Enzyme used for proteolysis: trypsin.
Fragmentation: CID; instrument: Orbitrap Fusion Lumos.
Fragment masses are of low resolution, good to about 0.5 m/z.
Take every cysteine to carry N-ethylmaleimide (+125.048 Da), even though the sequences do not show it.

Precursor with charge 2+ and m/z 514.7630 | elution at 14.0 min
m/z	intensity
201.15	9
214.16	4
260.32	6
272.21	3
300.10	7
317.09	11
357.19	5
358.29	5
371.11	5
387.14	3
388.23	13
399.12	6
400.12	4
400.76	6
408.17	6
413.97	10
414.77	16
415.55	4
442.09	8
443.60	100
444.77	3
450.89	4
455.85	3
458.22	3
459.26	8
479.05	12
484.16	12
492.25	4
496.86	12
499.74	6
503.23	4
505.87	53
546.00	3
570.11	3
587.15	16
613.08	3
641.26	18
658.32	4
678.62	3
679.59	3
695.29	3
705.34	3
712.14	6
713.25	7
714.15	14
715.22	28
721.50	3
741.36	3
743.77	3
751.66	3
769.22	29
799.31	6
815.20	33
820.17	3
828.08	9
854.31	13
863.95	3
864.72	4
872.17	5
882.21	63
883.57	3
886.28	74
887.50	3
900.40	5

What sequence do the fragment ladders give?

The precursor is at m/z 514.7630, its charge is 2+, and its neutral mass is 1027.511 Da.

y series, C-terminal residue first, counted from water plus a proton (19.018):
y(n) 317.09: +298.07 = a stretch that the mass alone does not identify
y(n) 388.23: +71.14 = A
y(n) 459.26: +71.03 = A
y(n) 587.15: +127.89 = K/Q
y(n) 815.20: +228.05 = C(+125.05)
y(n) 886.28: +71.08 = A
Difference between MH+ and the last y ion: 142.24 = a gap consistent with A + A

With a proton (1.007) as the starting point, the b ladder from the N-terminus reads:
b(n) 214.16: +213.15 = a gap (could be G + R, or N + V, in either order)
b(n) 570.11: +355.95 = a gap (could be C(+125.05) + K/Q, in either order)
b(n) 641.26: +71.15 = A
b(n) 712.14: +70.88 = A
b(n) 769.22: +57.08 = G
b(n) 882.21: +112.99 = L/I
From the last b ion up to MH+ less water: 128.30 = K/Q

That gives (142.24 Da)AC(K/Q)AAGL(K/Q); these steps do not settle the rest. Any L could be I.

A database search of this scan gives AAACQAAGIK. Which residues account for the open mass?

AA weighs 142.074, for the gap of 142.24.
Peptide mass: 1027.512 Da (calculated).

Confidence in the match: confident
Interpreted peaks:
214.16 → b3
300.10 → y3-NH3
317.09 → y3
371.11 → y4-NH3
388.23 → y4
413.97 → a4
443.60 → y8 2+
459.26 → y5
479.05 → y9 2+
505.87 → p-H2O 2+
570.11 → b5
587.15 → y6
641.26 → b6
712.14 → b7
769.22 → b8
815.20 → y7
854.31 → a9
882.21 → b9
886.28 → y8